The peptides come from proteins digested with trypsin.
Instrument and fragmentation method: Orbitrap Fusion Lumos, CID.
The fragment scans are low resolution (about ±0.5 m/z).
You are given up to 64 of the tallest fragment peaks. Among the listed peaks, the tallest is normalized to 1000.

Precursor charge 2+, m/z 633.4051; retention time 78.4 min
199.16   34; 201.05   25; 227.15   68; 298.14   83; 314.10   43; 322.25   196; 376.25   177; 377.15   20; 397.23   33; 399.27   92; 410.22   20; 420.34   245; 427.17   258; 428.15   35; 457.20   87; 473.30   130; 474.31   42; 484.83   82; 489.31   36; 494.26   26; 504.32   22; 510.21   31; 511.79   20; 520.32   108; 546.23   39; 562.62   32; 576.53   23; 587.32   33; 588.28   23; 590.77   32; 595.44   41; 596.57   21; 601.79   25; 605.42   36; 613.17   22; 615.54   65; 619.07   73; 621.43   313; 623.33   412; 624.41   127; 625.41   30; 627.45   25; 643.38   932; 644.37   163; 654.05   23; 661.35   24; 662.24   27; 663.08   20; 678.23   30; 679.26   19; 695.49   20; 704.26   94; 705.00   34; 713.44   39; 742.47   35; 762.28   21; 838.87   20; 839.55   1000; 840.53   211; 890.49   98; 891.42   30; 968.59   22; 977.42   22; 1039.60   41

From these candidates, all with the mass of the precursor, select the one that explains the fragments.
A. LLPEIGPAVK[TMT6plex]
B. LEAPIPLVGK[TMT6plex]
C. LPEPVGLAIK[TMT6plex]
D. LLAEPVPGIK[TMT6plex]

Answer: D
Matching the b and y ions to the spectrum gives 9 for A, 7 for B, 4 for C and 17 for D.

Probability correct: 99%
Ion assignments:
839.55: y6
643.38: y4
623.33: b6
427.17: b4
420.34: y6++
840.53: y6 13C
376.25: y1
644.37: y4 13C
520.32: y8++
890.49: b9
399.27: a4
298.14: b3
484.83: y7++
227.15: b2
1039.60: y8
546.23: y3
489.31: y2
605.42: b6-H2O
428.15: b4 13C
742.47: y5
199.16: a2
891.42: b9 13C
968.59: y7
377.15: y1 13C